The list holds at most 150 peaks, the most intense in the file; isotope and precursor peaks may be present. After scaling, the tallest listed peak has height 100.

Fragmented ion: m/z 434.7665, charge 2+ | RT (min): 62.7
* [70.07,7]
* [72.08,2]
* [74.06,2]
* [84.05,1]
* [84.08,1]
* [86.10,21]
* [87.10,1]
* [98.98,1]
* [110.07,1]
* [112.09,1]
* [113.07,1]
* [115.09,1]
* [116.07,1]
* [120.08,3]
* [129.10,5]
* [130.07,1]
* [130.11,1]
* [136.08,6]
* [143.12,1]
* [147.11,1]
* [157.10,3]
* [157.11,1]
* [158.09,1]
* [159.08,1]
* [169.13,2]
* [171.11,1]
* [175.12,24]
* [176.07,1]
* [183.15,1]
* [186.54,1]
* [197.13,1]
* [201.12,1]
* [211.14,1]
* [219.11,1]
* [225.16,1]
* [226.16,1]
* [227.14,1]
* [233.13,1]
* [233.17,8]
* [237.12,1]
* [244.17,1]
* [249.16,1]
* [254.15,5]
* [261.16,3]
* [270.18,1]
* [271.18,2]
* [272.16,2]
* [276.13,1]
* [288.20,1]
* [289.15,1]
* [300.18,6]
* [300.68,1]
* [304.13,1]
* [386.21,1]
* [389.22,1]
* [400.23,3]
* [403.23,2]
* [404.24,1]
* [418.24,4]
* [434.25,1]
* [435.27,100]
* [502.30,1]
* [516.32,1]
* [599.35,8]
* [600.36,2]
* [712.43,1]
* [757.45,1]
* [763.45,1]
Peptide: GVLPVLDR, probability 0.98
Modified residues: none
Mass error: +0.7 ppm
Intensity explained: 36%
Bond coverage: 5 of 7
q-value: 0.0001
Species: Paracoccus denitrificans
Measured neutral mass: 867.518 Da
Residues the ladder does not order: G1-V2, L6-D7
Explained peaks: y1 at 175.12, y3 at 403.23, y4 at 502.30, y5 at 599.35, y5(2+) at 300.18, y6 at 712.43, b2 at 157.10, b3 at 270.18, y1-H2O at 157.11, y1-NH3 at 158.09, y3-NH3 at 386.21, a2 at 129.10, int PV-CO at 169.13, int LP-CO at 183.15, int PV at 197.13, int LP at 211.14, immonium P at 70.07, immonium V at 72.08, immonium L/I at 86.10, immonium R-NH3 at 112.09, immonium L/I 13C at 87.10, a2 13C at 130.11, y5(2+) 13C at 300.68, y3 13C at 404.24, y5 13C at 600.36

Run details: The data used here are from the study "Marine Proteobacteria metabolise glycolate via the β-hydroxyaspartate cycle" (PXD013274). The sample is from Paracoccus denitrificans PD1222. The sample: strain: PD1222; material: cells; time: mid-exponential phase; extract: SDS lysate, tryptic peptides (SP3). Proteolysis was carried out with trypsin. The instrument was Q Exactive.